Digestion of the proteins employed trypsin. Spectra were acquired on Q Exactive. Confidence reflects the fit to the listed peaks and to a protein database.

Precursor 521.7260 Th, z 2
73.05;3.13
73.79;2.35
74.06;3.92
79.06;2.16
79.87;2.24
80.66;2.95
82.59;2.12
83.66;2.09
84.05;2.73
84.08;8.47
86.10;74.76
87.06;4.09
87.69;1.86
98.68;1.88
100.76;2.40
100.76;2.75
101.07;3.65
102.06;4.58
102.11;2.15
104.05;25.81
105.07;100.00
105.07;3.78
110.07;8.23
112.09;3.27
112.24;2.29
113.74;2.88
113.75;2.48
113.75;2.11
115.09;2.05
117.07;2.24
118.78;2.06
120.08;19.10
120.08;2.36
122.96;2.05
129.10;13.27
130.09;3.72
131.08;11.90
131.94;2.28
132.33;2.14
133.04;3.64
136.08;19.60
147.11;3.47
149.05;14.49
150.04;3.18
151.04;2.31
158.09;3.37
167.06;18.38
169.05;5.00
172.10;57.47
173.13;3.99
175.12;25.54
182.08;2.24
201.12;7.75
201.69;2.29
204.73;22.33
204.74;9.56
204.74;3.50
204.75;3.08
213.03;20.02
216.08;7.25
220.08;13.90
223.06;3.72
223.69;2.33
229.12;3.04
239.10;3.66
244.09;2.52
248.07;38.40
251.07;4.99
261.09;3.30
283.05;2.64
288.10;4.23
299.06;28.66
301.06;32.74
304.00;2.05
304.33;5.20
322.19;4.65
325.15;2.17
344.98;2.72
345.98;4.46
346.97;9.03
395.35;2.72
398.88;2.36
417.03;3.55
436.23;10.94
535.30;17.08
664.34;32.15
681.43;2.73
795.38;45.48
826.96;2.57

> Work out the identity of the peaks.
y1 (175.12), y2 (322.19), y3 (436.23), y4 (535.30), y5 (664.34), y6 (795.38), b2 (248.07), y1-NH3 (158.09), a2 (220.08), immonium E-H2O (84.05), immonium N (87.06), immonium E (102.06), immonium M (104.05), immonium R-NH3 (112.09), immonium F (120.08), immonium C(cam) (133.04)

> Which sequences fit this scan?
SC[+57.0215]MEVNFR
Assignment confidence: 99%

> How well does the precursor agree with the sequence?
The calculated m/z is 521.7259, so the error is +0.3 ppm.

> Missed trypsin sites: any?
Missed cleavages: none.

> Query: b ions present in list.
b2.